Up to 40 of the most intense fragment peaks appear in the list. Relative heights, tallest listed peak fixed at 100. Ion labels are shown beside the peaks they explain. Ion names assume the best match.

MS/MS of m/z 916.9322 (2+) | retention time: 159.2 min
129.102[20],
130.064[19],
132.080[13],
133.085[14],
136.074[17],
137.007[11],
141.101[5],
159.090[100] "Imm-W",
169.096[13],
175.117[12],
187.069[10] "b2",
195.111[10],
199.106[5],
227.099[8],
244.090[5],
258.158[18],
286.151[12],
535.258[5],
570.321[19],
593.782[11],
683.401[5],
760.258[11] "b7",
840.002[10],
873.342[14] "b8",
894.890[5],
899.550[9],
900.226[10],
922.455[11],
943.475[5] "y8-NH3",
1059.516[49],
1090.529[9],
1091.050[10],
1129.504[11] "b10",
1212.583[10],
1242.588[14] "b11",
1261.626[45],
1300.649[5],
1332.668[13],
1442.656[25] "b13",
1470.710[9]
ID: ADEDEEALKQLAEWVS
Certainty: 90%
Mods: none; Molecular formula: C79H121N19O31; Error: +1.2 ppm; Explained intensity: 31%; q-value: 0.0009; Observed mass: 1831.850 Da; Residues the ladder does not order: A1-D2, E3-A7, K9-Q10, A12-E13, W14-S16

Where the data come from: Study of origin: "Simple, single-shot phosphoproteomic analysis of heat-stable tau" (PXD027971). Organisms in this study: Macaca mulatta and Rattus norvegicus. Experimental condition: material: dorsolateral prefrontal cortex; time: 25.3 years of age; age group: aged; extract: heat-stable fraction, total lysate (unenriched). Cleavage enzyme: trypsin. The mass spectrometer used for acquisition was Q Exactive.